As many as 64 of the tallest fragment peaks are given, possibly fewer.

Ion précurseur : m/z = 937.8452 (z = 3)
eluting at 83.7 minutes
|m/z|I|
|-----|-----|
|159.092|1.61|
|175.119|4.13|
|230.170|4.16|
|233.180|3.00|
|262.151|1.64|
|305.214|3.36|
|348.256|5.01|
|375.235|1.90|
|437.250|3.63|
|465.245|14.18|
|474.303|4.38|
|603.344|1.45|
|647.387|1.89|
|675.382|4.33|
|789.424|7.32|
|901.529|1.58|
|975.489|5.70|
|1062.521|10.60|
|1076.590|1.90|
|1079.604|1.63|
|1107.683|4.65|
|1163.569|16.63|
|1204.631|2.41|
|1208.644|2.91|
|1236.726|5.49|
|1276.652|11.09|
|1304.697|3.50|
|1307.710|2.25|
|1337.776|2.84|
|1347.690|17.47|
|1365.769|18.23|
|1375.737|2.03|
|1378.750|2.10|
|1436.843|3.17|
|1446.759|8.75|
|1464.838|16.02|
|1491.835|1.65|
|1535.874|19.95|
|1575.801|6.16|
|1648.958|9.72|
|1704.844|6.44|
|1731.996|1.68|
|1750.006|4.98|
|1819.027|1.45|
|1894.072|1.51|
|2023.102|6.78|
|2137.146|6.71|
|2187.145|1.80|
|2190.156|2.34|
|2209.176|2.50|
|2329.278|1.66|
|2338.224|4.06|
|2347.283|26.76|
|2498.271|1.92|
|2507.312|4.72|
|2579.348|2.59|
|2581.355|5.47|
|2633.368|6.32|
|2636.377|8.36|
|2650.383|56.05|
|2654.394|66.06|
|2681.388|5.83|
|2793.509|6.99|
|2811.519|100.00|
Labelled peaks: y1 175.119 | y2 262.151 | y3 375.235 | y4 474.303 | y5 603.344 | y6 789.424 | y8 975.489 | y9 1062.521 | y10 1163.569 | y11 1276.652 | y12 1347.690 | y13 1446.759 | y14 1575.801 | y15 1704.844 | y16 2137.146 | y18 2347.283 | b1 465.245 | b3 675.382 | b4 1107.683 | b5 1236.726 | b6 1365.769 | b7 1464.838 | b8 1535.874 | b9 1648.958 | b10 1750.006 | b12 1894.072 | b13 2023.102 | b14 2209.176 | b15 2338.224 | y18-18 2329.278 | b10-18 1731.996 | b11-18 1819.027 | a1 437.250 | a3 647.387 | a6 1337.776 | a7 1436.843 | precursor 2811.519 | internal PIK[TMTpro]EE 901.529 | imm(W) 159.092 | intact tag 305.214
First choice: [TMTpro]-C[Carbamidomethyl]PIK[TMTpro]EEVALTSGEWEVLSR
Confidence in the match: very strong, 99%
PTMs: a TMTpro tag on the N-terminus, carbamidomethylation on C1 and a TMTpro tag on K4
Share of listed intensity explained: 65%
Bonds covered: 17 of 18
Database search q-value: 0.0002
Organism: Rattus norvegicus
Order not fixed by the main ion series: P2-I3

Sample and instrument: The sample originates from Rattus norvegicus. Sample details: material: hippocampus; time: aged (70 weeks old at start); tmt mix: ethanol gavage and water gavage rats; fraction: 1. The protease here was trypsin. Tandem mass spectra were obtained on Q Exactive HF.